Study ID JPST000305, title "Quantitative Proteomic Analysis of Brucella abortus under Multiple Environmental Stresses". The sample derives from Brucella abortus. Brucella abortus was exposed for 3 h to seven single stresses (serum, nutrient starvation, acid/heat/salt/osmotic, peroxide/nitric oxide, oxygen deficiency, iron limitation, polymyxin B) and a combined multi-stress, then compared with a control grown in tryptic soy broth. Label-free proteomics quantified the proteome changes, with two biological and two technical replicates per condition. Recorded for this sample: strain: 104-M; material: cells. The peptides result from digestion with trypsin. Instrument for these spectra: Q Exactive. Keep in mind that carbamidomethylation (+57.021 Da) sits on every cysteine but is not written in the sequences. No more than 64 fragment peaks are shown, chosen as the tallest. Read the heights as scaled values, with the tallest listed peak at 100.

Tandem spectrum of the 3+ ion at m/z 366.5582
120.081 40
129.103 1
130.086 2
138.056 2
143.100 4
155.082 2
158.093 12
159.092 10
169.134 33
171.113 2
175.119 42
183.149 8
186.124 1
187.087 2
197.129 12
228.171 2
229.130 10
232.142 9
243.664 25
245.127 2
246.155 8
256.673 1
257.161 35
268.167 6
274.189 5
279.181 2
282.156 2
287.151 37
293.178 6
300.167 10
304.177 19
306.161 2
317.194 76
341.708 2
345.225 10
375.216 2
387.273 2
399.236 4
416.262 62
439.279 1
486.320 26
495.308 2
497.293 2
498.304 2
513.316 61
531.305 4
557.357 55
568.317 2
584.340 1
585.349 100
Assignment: FRPLAPVAAR
Match confidence: 0.99
Other possibilities: none in contention
Chemical formula: C51H84N16O11
Matched intensity: 83%
Cleavages seen: 6 of 9
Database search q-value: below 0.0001
Protein match: Hypothetical membrane protein (BruAb1_1197, Q57CU9)
Measured neutral mass: 1096.653 Da
Stretches of unproven order: F1-R2, P3-A5
Peak assignments:
mz,ion
585.349,b5
317.194,y3
416.262,y4
513.316,y5
557.357,a5
175.119,y1
120.081,F immonium
287.151,b2-NH3
257.161,y5++
169.134,internal-PV-CO
304.177,b2
158.093,y1-NH3
197.129,internal-PV
300.167,y3-NH3
229.130,y2-NH3
246.155,y2
268.167,internal-APV
293.178,b5++
399.236,y4-NH3
341.708,b6++
171.113,internal-VA
497.293,b4-NH3
568.317,b5-NH3